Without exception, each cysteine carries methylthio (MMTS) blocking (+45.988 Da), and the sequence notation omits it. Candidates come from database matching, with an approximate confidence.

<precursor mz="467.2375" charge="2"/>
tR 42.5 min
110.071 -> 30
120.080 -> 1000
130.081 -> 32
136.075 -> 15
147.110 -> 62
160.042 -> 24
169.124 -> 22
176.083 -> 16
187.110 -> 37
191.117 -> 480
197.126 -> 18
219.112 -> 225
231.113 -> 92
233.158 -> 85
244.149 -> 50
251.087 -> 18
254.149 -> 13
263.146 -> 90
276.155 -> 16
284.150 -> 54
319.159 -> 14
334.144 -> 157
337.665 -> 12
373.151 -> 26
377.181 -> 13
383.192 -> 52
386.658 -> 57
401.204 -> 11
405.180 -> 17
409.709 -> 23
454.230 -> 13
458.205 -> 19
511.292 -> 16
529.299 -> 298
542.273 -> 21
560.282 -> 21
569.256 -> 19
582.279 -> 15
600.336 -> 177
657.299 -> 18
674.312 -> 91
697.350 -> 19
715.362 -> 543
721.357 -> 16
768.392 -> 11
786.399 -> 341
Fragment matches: y1 +K at 147.110, y2 +E at 276.155, y5 +PVG at 529.299, y6 +A at 600.336, y7 +D at 715.362, y8 +A at 786.399, b2 +FA at 219.112, b3 +D at 334.144, b4 +A at 405.180, y5-H2O at 511.292, y7-H2O at 697.350, y8-H2O at 768.392, a2 at 191.117, a4 at 377.181, int. PVG at 254.149, int. DAPV at 383.192, Imm-F at 120.080
Leading candidate: FADAPVGEK (0.99)
Modifications: none
Elemental formula: C42H64N10O14
Monoisotopic mass: 932.4603 Da
Intensity explained: 78%
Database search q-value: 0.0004
Observed mass: 932.460 Da
Specificity: one end was not made by the enzyme
Stretches of unproven order: P5-G7

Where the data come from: The specimen is from Heligmosomoides polygyrus bakeri. The sample: material: excretory-secretory products; time: L4 stage (6 days post infection). Digested with trypsin. Tandem mass spectra were obtained on LTQ Orbitrap Elite.